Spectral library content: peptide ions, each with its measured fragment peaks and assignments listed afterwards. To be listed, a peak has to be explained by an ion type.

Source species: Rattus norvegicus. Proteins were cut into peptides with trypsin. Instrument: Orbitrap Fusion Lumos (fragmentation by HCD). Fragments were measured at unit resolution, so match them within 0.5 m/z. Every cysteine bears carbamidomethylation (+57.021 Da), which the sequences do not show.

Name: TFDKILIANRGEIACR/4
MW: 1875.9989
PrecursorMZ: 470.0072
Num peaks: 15
120.15 53 immonium F
175.11 30 y1
221.06 84 a2
318.13 13 y2-NH3
406.08 15 y3
452.12 21 b8++
488.33 21 y8++
519.27 15 y4
523.88 100 y9++
580.29 73 y10++
587.23 17 b5-H2O or b10++
605.22 25 b5
636.76 52 y11++
693.29 20 y12++
705.27 24 y6
Estimated confidence: 0.99